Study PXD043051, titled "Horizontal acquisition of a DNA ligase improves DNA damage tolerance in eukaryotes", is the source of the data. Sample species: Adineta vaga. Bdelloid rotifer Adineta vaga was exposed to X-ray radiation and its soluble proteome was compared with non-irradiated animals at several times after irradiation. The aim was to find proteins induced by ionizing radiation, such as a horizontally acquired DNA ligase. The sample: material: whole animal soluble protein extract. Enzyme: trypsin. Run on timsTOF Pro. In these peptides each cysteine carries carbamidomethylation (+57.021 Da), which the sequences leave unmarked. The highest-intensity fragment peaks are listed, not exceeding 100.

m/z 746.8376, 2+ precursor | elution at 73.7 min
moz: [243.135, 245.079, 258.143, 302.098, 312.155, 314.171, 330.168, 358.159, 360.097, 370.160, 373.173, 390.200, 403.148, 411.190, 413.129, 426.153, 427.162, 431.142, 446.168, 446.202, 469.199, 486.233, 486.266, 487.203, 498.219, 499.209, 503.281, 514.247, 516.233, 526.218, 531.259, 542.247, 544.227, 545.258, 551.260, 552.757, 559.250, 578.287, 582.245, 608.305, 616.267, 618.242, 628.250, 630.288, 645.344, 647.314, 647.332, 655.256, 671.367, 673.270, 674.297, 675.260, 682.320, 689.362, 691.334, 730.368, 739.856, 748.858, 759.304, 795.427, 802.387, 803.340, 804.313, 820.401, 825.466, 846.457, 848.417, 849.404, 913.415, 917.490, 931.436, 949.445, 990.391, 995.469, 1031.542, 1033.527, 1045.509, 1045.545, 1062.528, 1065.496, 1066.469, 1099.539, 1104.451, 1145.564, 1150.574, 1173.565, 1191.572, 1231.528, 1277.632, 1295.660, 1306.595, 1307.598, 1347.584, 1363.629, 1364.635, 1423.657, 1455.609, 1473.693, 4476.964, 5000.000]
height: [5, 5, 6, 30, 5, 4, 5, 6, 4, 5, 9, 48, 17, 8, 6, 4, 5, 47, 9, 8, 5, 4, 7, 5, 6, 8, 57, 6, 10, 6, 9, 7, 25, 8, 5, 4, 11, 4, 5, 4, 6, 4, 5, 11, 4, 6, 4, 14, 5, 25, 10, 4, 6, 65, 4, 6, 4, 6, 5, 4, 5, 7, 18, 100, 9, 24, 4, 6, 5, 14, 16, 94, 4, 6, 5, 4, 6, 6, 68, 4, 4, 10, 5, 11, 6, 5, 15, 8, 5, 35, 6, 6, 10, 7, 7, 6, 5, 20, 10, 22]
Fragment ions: 390.200 y3 | 503.281 y4 | 689.362 y5 | 820.401 y6 | 949.445 y7 | 1062.528 y8 | 1191.572 y9 | 1306.595 y10 | 302.098 b3 | 431.142 b4 | 544.227 b5 | 673.270 b6 | 804.313 b7 | 990.391 b8 | 258.143 y2-H2O | 373.173 y3-NH3 | 802.387 y6-H2O | 931.436 y7-H2O | 1045.509 y8-NH3 | 1173.565 y9-H2O | 413.129 b4-H2O | 526.218 b5-H2O | 655.256 b6-H2O | 403.148 a4 | 516.233 a5 | 243.135 EL internal | 245.079 DE internal | 358.159 DEL internal | 487.203 DELE internal | 545.258 MWIN internal | 1307.598 y10 iso1
Peptide: DADELEMWINEK, probability 99%
Mods: none | Elemental formula: C64H97N15O24S | Calculated mass: 1491.6552 Da | Error: +3.7 ppm | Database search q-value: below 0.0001 | Precursor neutral mass: 1491.661 Da | Order not fixed by the main ion series: D1-A2, N10-K12
Probably mixed in: SLFNNAVPVMWSK/2 at m/z 746.89, with 551.260 y4 | 647.314 b6 | 846.457 y7 | 917.490 y8